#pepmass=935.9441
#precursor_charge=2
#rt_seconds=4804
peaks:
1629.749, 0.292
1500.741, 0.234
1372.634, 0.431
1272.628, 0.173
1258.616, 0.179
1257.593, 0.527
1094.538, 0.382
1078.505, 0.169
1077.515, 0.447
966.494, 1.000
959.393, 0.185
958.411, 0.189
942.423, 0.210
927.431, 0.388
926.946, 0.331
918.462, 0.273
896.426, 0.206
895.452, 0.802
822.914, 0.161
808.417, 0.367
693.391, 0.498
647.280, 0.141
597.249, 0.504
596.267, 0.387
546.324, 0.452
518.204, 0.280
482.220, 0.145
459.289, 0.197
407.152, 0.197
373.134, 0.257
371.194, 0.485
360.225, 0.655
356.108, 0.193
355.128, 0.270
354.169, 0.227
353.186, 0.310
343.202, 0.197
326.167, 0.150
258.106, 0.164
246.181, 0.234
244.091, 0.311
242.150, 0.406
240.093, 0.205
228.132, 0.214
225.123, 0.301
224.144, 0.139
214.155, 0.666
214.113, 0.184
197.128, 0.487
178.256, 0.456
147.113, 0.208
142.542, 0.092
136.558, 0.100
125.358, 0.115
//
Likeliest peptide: QLEQDYQASDFSVNVK [99%]
Calculated monoisotopic mass: 1869.8745 Da
Precursor mass error: -0.4 ppm
Explained intensity: 72%
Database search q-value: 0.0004
Neutral mass: 1869.874 Da
Stretches of unproven order: Q1-L2
Peak assignments: y1 147.113, a2 214.155, b2-H2O 224.144, b2-NH3 225.123, b2 242.150, internal QD 244.091, y2 246.181, internal EQ 258.106, a3 343.202, b3-H2O 353.186, b3-NH3 354.169, y3 360.225, b3 371.194, internal EQD 373.134, y4 459.289, b4-NH3 482.220, y5 546.324, b5-H2O 596.267, b5-NH3 597.249, y6 693.391, y7 808.417, y8 895.452, prec-H2O²⁺ 926.946, prec-NH3²⁺ 927.431, b8-H2O 958.411, b8-NH3 959.393, y9 966.494, y10-NH3 1077.515, y10 1094.538, y11 1257.593, y12 1372.634, y14 1629.749

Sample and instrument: Conditions of this sample: organism: Saccharomyces cerevisiae. Cleaved with trypsin. Fragmented by HCD.